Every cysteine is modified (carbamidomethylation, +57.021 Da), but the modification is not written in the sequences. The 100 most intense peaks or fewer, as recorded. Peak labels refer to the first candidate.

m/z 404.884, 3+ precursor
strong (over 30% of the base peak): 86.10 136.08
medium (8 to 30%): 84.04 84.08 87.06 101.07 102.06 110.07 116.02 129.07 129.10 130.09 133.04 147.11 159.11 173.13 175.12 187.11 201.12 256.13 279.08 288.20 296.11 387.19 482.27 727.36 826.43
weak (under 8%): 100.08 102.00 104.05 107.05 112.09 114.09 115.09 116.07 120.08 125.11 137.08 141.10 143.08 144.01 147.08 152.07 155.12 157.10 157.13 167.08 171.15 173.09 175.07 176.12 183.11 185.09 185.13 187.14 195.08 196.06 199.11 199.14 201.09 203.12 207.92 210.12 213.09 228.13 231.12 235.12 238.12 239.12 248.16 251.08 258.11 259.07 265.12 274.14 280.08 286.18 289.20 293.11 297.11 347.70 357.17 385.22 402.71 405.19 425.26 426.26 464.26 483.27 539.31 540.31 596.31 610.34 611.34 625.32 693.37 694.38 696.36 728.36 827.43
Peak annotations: {"147.11": "y1", "248.16": "y2", "385.22": "y3", "482.27": "y4", "596.31": "y5", "727.36": "y6", "826.43": "y7", "201.12": "b2", "129.10": "y1-H2O", "130.09": "y1-NH3", "116.07": "y2-NH3++", "464.26": "y4-H2O", "183.11": "b2-H2O", "173.13": "a2", "256.13": "internal-SSV-H2O", "274.14": "internal-SSV", "286.18": "internal-SVV", "84.08": "immonium K-NH3", "86.10": "immonium L/I", "87.06": "immonium N", "104.05": "immonium M", "110.07": "immonium H", "728.36": "y6 iso1", "827.43": "y7 iso1"}
Best candidate: LSSVVMNPHTK 99%
PTMs: none; Share of listed intensity explained: 44%; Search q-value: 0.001; Neutral mass: 1211.630 Da

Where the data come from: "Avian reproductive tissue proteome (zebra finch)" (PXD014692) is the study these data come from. In terms of species, the sample is from Taeniopygia guttata. Gonads dounced in RIPA buffer, 150 µg protein run on NuPAGE gel, 4 molecular-weight fractions per sample, in-gel trypsin digestion, StageTip desalting; EASY-nLC 1200 C18 215-min gradient, Q Exactive HF Top20 DDA, MaxQuant LFQ. Conditions of this sample: run type: fraction series; extract: RIPA buffer protein extract, SDS-PAGE in-gel tryptic digest. Peptides were generated by digestion with trypsin. Fragmentation technique: HCD.